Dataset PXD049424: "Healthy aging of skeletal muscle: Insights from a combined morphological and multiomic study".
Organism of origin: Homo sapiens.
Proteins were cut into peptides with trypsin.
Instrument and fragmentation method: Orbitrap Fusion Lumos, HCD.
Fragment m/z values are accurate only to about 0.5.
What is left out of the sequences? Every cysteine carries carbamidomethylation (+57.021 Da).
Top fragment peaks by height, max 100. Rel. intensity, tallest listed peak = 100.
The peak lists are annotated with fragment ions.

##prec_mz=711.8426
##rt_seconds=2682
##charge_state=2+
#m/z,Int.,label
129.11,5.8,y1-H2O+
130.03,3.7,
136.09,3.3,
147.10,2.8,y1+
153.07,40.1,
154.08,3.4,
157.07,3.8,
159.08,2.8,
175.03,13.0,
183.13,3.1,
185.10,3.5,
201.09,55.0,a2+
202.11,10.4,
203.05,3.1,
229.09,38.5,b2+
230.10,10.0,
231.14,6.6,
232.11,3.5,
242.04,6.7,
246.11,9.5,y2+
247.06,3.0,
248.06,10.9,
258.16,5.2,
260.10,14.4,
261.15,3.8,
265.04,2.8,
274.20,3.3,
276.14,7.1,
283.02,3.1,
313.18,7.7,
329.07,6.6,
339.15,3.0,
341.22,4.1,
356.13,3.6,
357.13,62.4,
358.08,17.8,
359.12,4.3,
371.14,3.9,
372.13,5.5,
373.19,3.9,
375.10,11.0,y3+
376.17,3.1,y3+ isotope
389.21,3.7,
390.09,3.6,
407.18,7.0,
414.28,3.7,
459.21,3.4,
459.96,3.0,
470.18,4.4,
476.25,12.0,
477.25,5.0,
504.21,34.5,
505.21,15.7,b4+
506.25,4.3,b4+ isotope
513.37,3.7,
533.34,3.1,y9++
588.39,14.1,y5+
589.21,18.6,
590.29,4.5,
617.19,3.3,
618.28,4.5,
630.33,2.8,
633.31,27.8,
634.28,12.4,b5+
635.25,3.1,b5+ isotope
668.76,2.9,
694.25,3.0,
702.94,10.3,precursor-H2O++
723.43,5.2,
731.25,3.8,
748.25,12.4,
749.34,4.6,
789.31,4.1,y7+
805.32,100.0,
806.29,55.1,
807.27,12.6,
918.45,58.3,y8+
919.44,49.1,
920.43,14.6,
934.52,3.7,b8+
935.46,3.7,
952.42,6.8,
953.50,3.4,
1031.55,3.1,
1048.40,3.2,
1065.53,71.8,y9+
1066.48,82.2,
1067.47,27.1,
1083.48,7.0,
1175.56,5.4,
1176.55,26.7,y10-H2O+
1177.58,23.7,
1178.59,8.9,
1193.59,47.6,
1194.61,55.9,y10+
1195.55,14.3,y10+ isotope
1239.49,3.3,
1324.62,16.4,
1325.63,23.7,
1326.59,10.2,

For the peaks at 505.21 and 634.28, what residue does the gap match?
The gap comes to 129.07. The residue that fits is glutamate (E), residue mass 129.04.

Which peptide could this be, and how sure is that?
1) IDEFESNVNEVK, probability 98%

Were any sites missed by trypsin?
It has none.